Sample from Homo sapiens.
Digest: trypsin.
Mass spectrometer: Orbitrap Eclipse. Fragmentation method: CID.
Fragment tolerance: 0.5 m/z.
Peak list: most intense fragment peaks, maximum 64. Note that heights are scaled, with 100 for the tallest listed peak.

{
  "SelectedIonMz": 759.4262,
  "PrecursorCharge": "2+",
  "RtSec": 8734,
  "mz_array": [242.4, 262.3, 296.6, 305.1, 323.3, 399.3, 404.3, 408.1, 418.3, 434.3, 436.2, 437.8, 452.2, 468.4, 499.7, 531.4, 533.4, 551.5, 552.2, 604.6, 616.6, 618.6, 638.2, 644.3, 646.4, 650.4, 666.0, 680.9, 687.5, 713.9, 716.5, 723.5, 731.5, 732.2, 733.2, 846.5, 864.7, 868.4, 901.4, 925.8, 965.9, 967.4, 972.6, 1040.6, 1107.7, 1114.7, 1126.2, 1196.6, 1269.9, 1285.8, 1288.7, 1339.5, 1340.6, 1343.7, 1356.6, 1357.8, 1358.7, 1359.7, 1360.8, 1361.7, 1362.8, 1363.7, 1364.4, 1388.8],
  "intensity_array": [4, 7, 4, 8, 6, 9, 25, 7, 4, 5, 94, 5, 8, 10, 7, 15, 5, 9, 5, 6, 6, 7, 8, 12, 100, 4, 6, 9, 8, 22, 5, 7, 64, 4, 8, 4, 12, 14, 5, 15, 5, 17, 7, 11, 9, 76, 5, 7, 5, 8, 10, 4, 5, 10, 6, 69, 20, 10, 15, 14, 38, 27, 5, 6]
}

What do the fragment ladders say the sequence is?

Given a precursor m/z of 759.4262 and a charge of 2+, the neutral mass equals 1516.838 Da.

From a start of water plus a proton (19.018), the y ions read from the C-terminal end:
y 868.4: +849.4 = unidentified residues
y 967.4: +99.0 = V
y 1114.7: +147.3 = F
Remaining mass between the last y ion and MH+: 403.1 = V with the terminal +304.21

b ladder, starting at 1.007 for a proton, read from the N-terminus:
b1 404.3: +403.3 = V with the terminal +304.21
b2 551.5: +147.2 = F
b3 650.4: +98.9 = V
b5 864.7: +214.3 = a gap, perhaps D + V, or L/I + T
b6 965.9: +101.2 = T
b8 1196.6: +230.7 = a gap, perhaps A + C(+57.02)
b9 1343.7: +147.1 = F
Between the last b ion and the whole peptide (MH+ - H2O): 156.1 = R

Combined: [TMTpro]-VFV[gap 214.3]T[gap 230.7]FR. These steps give only the mass of each gap.

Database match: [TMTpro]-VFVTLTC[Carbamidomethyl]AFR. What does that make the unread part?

TL weighs 214.132, for the gap of 214.3.
C[Carbamidomethyl]A weighs 231.068, for the gap of 230.7.
Total: 1516.840 Da calculated, 1516.838 Da from the precursor.

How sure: confident
Fragment annotation: 1114.7 -> y9; 404.3 -> b1; 967.4 -> y8; 868.4 -> y7; 864.7 -> b5; 1343.7 -> b9; 551.5 -> b2; 1107.7 -> b7-H2O; 305.1 -> y2-NH3; 723.5 -> a4; 1196.6 -> b8; 533.4 -> b2-H2O; 965.9 -> b6; 846.5 -> b5-H2O; 650.4 -> b3